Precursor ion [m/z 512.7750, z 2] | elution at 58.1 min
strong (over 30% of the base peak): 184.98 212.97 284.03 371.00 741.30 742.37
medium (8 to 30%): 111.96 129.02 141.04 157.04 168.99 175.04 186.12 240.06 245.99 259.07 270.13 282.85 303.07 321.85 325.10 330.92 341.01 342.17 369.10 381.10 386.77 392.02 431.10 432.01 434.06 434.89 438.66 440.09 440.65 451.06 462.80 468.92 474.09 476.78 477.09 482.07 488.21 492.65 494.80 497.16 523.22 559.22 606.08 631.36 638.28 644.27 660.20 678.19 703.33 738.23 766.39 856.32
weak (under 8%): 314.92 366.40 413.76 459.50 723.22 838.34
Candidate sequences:
#1 APDPGVELAR | 0.99
Chemical formula: C44H73N13O15
Monoisotopic mass: 1023.5349 Da
Backbone bonds with an ion: 6 of 9
Taxon: Cupriavidus necator
Order not shown by the fragments: A1-P2, G5-V6, E7-L8
Fragment assignments:
- 141.04: a2
- 157.04: y1-H2O
- 168.99: b2
- 175.04: y1
- 245.99: y2
- 284.03: b3
- 371.00: y7^2
- 381.10: b4
- 488.21: y4
- 644.27: y6
- 723.22: y7-H2O
- 741.30: y7
- 742.37: y7 iso1
- 838.34: y8-H2O
- 856.32: y8

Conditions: The sample is from Cupriavidus necator H16. Cell lysis and trypsin digestion by pressure cycling; nanoLC 240 min on Ultimate 3000 with Orbitrap Fusion Lumos, data-dependent OT-IT acquisition; label-free quantification in Proteome Discoverer. enzyme=trypsin. Data acquired on Orbitrap Fusion Lumos. Expect fragment mass errors of up to 0.5 m/z.